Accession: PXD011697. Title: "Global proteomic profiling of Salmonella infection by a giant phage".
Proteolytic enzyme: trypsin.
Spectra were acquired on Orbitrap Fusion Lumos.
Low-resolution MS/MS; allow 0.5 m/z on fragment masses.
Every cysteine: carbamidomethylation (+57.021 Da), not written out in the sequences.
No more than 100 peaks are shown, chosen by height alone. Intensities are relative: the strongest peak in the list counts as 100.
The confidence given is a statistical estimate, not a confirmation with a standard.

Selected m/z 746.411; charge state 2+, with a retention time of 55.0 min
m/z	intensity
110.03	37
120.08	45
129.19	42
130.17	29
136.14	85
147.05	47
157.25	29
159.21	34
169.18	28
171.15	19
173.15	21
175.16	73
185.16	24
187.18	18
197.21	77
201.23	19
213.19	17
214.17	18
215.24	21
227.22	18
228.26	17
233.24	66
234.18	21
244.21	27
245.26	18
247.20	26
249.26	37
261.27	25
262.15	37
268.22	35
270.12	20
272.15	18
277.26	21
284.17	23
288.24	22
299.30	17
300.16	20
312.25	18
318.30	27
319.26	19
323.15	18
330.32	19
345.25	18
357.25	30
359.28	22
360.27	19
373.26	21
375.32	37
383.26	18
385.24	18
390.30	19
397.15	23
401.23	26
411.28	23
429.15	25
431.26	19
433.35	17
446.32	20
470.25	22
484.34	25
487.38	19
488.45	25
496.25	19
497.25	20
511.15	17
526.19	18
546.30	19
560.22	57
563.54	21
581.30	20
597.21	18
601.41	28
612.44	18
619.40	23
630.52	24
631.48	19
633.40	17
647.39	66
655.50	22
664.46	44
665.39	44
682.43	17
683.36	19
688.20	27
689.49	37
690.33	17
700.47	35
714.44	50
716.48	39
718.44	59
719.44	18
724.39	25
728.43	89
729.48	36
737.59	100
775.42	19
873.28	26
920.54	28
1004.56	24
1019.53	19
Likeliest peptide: [Delta:H(2)C(2)]-IGAENSGHVILLDK
Confidence: more likely than not
Precursor neutral mass: 1490.807 Da
Peak labels: 110.03 immonium H, 129.19 y1-H2O, 147.05 y1, 169.18 a2, 197.21 b2, 244.21 y2-H2O, 262.15 y2, 268.22 b3, 357.25 y3-H2O, 375.32 y3, 397.15 b4, 488.45 y4, 511.15 b5, 581.30 b6-NH3, 601.41 y5, 682.43 y6-H2O, 700.47 y6, 737.59 precursor-H2O²⁺, 1004.56 b10